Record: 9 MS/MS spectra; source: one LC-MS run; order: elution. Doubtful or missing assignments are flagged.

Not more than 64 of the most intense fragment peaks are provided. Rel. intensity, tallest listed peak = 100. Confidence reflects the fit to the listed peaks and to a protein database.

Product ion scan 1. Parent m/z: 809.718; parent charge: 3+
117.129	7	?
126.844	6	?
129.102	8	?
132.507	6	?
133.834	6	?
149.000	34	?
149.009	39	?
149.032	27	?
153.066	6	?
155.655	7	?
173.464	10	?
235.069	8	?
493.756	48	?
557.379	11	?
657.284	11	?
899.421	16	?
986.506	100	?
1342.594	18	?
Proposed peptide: unknown

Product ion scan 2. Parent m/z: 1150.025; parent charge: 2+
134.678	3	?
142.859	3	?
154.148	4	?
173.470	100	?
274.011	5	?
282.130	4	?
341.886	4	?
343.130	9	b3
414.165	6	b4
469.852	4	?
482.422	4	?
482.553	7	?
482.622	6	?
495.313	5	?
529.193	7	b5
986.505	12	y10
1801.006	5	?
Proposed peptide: [Formyl]-GQEADLEAGGEEVPEANGSAGKR, probability 35%

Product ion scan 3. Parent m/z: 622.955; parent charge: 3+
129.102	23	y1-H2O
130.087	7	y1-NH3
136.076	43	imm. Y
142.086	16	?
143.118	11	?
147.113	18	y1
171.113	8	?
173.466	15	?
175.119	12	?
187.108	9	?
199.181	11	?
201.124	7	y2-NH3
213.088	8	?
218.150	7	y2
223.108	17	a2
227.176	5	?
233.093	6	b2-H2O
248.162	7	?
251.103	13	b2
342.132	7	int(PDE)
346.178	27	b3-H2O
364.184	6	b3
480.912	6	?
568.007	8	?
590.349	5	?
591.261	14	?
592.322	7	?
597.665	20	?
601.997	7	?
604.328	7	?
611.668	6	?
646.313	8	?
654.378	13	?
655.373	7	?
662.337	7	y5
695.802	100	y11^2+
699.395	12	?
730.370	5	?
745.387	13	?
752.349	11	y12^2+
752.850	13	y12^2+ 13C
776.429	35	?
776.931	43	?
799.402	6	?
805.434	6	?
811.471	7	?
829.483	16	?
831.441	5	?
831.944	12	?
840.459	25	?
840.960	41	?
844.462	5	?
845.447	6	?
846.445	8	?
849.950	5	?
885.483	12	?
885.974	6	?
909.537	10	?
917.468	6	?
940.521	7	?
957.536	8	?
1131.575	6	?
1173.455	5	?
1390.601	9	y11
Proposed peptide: YSLIPDEEEEK[Carboxymethyl]EEAK, probability 35%

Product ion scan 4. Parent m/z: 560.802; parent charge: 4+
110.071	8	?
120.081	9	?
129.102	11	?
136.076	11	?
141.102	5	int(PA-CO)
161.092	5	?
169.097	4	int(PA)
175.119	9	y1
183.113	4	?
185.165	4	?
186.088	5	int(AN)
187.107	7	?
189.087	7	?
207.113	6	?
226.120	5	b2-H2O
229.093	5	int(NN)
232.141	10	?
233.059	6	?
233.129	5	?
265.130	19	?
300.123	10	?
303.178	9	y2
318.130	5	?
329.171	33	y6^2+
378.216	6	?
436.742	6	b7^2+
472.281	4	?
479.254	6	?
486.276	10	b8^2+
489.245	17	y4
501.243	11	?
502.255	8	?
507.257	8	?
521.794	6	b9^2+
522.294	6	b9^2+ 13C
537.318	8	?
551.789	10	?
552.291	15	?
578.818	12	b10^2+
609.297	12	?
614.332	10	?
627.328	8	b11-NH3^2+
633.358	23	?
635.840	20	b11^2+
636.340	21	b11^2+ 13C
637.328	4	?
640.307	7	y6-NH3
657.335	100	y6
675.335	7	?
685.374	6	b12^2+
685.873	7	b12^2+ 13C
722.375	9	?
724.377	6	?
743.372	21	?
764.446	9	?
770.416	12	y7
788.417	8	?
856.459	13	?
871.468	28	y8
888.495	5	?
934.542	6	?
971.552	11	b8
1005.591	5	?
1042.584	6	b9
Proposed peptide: DKLK[Carboxymethyl]SELVANNVTLPAGEQR, probability 50%; else DK[Carboxymethyl]LKSELVANNVTLPAGEQR, probability 20%
The fragments leave the site open.

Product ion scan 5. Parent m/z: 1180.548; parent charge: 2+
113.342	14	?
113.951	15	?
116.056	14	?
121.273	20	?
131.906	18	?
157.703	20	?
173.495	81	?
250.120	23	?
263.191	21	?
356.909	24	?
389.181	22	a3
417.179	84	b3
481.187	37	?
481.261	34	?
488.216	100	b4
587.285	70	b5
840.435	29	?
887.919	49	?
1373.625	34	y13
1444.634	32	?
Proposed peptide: [Formyl]-QPYAVSELAGHQTSAESWGTGR, probability 40%

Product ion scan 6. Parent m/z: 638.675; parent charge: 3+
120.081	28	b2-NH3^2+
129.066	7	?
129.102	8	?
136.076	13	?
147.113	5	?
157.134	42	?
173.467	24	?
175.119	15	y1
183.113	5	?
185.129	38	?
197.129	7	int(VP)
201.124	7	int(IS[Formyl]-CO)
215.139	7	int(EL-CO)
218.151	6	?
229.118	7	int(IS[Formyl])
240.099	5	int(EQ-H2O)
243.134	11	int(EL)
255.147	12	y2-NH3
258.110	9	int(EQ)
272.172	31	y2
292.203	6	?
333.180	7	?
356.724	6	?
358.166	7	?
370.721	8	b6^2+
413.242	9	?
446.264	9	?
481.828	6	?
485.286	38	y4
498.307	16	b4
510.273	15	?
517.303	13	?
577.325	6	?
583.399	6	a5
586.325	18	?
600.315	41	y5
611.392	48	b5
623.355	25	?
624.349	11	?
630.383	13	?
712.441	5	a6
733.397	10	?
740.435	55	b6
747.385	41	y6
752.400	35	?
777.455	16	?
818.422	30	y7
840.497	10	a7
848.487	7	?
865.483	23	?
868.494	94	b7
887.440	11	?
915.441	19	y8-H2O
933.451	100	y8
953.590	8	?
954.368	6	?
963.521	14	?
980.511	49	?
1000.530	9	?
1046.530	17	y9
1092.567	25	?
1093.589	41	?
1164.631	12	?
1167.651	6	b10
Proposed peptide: VRELLEQIS[Formyl]AFDNVPR, probability 90%

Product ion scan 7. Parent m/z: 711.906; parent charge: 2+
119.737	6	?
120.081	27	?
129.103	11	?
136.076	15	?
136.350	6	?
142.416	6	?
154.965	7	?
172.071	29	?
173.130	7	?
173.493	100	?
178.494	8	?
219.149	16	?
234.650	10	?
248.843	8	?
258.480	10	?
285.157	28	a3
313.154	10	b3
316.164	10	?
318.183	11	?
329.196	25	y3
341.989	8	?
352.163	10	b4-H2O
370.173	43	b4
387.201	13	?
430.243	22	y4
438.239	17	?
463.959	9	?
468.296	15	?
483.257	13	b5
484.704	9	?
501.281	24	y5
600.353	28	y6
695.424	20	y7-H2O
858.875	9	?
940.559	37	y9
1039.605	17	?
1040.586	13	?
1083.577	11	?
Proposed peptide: [Formyl]-LGNGINIIVATPGR, probability 85%

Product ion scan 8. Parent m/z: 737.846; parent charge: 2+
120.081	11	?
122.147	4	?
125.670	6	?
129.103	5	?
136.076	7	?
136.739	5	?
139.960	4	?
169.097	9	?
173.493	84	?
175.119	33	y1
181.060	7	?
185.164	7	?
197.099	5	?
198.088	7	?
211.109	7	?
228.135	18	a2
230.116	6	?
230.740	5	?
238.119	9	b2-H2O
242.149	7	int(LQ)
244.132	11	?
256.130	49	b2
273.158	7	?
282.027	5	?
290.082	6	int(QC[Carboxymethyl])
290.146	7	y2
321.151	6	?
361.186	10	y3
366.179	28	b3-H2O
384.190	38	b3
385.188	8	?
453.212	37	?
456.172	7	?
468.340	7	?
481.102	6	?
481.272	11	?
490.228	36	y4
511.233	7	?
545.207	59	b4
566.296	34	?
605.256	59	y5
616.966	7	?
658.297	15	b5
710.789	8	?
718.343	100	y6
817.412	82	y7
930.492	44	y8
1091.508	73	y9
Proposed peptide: [Formyl]-NLQC[Carboxymethyl]LVIDEADR, probability 85%

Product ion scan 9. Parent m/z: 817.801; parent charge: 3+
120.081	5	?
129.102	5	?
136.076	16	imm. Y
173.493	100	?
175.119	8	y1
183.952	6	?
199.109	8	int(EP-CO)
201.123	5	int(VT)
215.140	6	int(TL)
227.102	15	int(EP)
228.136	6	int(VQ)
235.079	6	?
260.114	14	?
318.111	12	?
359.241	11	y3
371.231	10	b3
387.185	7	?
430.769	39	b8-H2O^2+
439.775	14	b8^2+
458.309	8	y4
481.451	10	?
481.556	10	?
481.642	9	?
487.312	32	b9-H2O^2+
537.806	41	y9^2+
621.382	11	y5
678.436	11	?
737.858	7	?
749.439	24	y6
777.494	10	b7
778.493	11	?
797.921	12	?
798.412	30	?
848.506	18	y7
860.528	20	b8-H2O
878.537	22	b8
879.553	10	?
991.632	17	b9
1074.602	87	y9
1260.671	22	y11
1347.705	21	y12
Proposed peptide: K[Carboxymethyl]LAPPLVTLLSGEPEVQYVALR, probability 60%

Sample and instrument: This one is from Homo sapiens. BioID proximity labelling in immortalized human podocytes with BirA-tagged RhoA, Rac1 and Cdc42 baits. Baits cover wild-type, nucleotide-free and constitutively active forms to map interactors of each nucleotide state. The digesting enzyme was trypsin. Run on Orbitrap Fusion.